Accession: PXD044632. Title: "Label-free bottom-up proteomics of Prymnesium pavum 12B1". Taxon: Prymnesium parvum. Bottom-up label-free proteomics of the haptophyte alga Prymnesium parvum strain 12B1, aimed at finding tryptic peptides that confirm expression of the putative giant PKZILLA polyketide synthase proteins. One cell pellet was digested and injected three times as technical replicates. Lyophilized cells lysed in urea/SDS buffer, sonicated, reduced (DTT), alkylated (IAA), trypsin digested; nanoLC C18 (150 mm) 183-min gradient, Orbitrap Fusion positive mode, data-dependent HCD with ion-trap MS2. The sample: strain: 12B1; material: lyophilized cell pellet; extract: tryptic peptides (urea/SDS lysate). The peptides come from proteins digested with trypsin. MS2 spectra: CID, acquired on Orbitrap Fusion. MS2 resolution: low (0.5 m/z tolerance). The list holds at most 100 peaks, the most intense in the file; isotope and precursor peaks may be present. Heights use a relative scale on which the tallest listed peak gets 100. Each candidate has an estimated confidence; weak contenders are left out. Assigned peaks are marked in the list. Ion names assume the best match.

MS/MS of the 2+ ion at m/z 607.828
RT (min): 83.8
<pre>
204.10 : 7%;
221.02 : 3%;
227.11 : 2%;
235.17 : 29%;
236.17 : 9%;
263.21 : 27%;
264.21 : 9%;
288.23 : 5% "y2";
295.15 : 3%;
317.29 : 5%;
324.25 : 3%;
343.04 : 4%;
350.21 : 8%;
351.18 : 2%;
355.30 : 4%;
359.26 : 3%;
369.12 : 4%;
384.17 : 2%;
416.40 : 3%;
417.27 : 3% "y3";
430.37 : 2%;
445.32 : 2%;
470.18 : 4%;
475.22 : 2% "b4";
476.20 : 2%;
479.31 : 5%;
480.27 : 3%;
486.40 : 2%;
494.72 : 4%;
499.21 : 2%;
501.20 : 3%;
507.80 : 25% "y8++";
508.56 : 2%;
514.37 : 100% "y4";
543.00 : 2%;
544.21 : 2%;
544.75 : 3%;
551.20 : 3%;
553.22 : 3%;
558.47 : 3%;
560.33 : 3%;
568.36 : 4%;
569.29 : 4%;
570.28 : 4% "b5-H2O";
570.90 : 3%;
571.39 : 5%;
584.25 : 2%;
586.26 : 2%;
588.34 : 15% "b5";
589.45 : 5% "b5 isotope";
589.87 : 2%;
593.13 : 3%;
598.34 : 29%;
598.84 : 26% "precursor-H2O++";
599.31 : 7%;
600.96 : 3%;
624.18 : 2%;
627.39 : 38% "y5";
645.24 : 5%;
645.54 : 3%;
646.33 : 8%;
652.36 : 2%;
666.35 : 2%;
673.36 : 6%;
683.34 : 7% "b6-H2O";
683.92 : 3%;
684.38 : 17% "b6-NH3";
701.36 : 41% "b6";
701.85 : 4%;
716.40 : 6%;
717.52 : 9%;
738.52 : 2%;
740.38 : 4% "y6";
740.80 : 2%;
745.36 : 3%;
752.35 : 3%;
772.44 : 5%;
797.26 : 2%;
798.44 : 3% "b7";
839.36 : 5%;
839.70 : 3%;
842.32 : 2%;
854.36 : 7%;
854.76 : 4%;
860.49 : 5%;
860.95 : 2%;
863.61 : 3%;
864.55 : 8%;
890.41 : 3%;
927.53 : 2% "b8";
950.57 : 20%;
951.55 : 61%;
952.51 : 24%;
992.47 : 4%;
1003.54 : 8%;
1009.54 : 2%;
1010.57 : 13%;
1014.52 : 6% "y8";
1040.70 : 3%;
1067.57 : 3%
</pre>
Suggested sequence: VTC[Carbamidomethyl]NLLPELR (near certain, 99%)
PTMs: carbamidomethylation on C3 | Monoisotopic mass: 1213.6489 Da | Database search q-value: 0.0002 | Source protein: GH16 domain-containing protein (AB1Y20_003071, A0AB34JCJ9)